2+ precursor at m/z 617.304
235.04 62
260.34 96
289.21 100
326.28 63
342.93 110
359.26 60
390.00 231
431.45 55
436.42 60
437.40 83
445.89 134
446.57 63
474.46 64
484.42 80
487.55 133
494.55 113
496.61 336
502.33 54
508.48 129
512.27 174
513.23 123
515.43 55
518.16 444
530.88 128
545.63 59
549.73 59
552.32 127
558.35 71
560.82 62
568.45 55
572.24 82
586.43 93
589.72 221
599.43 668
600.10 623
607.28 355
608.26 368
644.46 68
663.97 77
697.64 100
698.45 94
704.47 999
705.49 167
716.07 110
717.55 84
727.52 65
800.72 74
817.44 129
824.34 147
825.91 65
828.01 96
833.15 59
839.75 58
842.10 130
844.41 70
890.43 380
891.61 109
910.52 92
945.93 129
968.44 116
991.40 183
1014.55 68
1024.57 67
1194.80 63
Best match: ELTWWQTNR
Posterior probability: 0.99
Modifications: none; Formula: C56H80N16O16; Calculated monoisotopic mass: 1232.5938 Da; Matched intensity: 41%; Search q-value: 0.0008; Measured neutral mass: 1232.593 Da
Ion assignments: 289.21 = y2 | 326.28 = b3-H2O | 390.00 = y3 | 445.89 = y6++ | 496.61 = y7++ | 502.33 = a4 | 512.27 = b4-H2O | 518.16 = y4 | 608.26 = precursor-H2O++ | 704.47 = y5 | 705.49 = y5 M+1 | 716.07 = b5 | 844.41 = b6 | 890.43 = y6 | 891.61 = y6 M+1 | 991.40 = y7

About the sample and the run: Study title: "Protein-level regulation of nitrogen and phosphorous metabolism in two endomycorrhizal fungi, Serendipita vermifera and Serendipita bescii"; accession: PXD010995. The sample originates from Serendipita vermifera MAFF 305830. Conditions of this sample: method: 2D LC-MS/MS, LTQ Orbitrap. The digesting enzyme was trypsin. Low-resolution MS/MS; allow 0.5 m/z on fragment masses.